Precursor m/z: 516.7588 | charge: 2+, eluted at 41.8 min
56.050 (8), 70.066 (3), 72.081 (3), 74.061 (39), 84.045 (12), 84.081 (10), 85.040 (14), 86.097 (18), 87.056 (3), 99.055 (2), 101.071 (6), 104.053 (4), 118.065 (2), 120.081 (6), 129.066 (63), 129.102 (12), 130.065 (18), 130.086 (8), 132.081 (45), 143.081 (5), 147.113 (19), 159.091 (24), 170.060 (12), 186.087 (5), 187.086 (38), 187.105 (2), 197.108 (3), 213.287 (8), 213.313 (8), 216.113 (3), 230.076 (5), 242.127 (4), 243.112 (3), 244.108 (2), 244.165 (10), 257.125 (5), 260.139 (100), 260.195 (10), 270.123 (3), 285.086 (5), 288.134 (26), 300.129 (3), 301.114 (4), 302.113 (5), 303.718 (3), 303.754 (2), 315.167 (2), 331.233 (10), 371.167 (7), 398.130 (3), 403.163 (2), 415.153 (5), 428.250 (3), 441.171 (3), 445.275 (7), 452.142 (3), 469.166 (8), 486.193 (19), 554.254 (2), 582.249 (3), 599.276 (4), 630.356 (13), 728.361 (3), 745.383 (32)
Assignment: TWDNANALK (prob. 0.99)
Chemical formula: C45H69N13O15
Calculated mass: 1031.5036 Da
Share of listed intensity explained: 53%
Bonds covered: 6 of 8
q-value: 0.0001
Residues the ladder does not order: T1-W2, N4-A5
Ion assignments: a1 = 74.06, K-17 immonium = 84.08, L/I immonium = 86.10, N immonium = 87.06, y1-18 = 129.10, y1-17 = 130.09, y1 = 147.11, W immonium = 159.09, int NA = 186.09, int DN = 230.08, int ANA = 257.13, a2 = 260.14, y2 = 260.20, b2-18 = 270.12, b2 = 288.13, int NAN = 300.13, int DNA = 301.11, int WD = 302.11, y3 = 331.23, int NANA = 371.17, b3 = 403.16, int DNAN = 415.15, y4-17 = 428.25, y4 = 445.28, y6 = 630.36, y7-17 = 728.36, y7 = 745.38

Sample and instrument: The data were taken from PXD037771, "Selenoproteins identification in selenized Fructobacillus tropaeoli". Species sampled: Fructobacillus tropaeoli. Cell-free extract separated by SEC (Superdex 200) with ICP-MS detection of Se; main peak collected, reduced (DTT), alkylated (iodoacetamide), trypsin digested on filter; nanoLC C18 90 min gradient, Q Exactive HF MS/MS. Peptides were produced with trypsin as the protease. MS/MS on Q Exactive HF, fragmentation by HCD.